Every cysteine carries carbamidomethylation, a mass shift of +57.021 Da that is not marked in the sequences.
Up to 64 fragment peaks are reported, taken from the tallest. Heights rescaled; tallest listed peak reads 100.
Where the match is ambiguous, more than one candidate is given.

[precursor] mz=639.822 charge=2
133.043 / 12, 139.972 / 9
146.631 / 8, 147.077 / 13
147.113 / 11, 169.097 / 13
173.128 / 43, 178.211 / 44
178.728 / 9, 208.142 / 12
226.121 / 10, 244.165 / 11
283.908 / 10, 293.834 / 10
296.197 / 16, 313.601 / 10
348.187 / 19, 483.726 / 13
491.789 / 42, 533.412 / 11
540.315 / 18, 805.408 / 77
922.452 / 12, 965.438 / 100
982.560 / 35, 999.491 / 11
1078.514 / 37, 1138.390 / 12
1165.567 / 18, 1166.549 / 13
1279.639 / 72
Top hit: ISLCTENLSNK (prob. 99%)
Molecular formula: C52H91N15O20S | Monoisotopic mass: 1277.6286 Da | Share of listed intensity explained: 45% | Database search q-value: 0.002 | From protein: Uncharacterized protein LOC113504407 isoform X1 (LOC113504407, A0A7E5WNY6) | Location: 600-610 | Protein's organism: Trichoplusia ni | Measured neutral mass: 1277.629 Da
Fragment annotation:
| m/z | ion |
|---|---|
| 133.043 | imm C(cam) |
| 147.113 | y1 |
| 173.128 | a2 |
| 296.197 | b3-H2O |
| 348.187 | y3 |
| 805.408 | y7 |
| 965.438 | y8 |
| 1078.514 | y9 |
| 1165.567 | y10 |

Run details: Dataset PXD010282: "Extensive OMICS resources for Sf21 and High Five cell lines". The study's record names Spodoptera frugiperda and Trichoplusia ni. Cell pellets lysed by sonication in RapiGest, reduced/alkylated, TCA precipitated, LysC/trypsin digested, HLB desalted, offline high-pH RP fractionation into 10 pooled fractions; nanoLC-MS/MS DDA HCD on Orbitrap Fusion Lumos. Experimental condition: strain: High Five; material: cells; extract: tryptic peptides, high pH reversed-phase prefractionated; method: MaxQuant Andromeda peak list, HCD FTMS. The enzyme used for digestion was trypsin. The software merged each recognised isotope cluster into one peak at charge 1.